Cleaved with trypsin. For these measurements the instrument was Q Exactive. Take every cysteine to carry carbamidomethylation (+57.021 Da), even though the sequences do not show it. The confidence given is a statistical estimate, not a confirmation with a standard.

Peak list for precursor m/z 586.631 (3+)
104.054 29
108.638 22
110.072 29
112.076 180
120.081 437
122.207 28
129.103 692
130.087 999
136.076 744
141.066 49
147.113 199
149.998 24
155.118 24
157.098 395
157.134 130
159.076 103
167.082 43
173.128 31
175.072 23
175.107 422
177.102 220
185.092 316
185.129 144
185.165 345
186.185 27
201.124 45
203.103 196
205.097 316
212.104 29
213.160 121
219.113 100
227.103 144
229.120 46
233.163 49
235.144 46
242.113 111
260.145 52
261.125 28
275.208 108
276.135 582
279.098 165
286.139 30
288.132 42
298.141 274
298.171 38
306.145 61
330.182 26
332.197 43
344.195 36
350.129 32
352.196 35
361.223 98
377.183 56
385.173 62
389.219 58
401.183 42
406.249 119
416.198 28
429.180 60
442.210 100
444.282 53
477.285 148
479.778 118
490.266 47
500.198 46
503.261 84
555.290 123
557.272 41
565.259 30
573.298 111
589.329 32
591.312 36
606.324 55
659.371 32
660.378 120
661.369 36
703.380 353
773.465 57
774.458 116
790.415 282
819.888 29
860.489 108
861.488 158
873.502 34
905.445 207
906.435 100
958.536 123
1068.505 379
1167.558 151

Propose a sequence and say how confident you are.
TTGFALVYDSPEAMKK, 0.99

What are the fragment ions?
y1-NH3 at 130.087, Y immonium at 136.076, y1-H2O at 129.103, internal GFA at 276.135, F immonium at 120.081, a2 at 175.107, y9 at 1068.505, y6 at 703.380, internal LV-CO at 185.165, b2-H2O at 185.092, internal GF at 205.097, y7 at 790.415, internal PEA at 298.141, internal GF-CO at 177.102, y8 at 905.445, y1 at 147.113, b2 at 203.103, internal YD at 279.098, y10 at 1167.558, y4 at 477.285, internal AL at 185.129, internal PE at 227.103, internal AL-CO at 157.134, internal LV at 213.160, y3 at 406.249, b3-H2O at 242.113, b6-H2O at 573.298, y2 at 275.208, internal TG at 159.076, internal FA at 219.113, internal SPEA at 385.173, internal TGF at 306.145, internal PEAM at 429.180, y3-NH3 at 389.219, internal TGFA at 377.183, y5 at 606.324, internal MK at 260.145, internal TG-H2O at 141.066, internal FAL at 332.197, internal TGF-H2O at 288.132, internal PEAMK at 557.272, b6 at 591.312, y6^2+ at 352.196, M immonium at 104.054

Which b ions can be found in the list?
b2 and b6.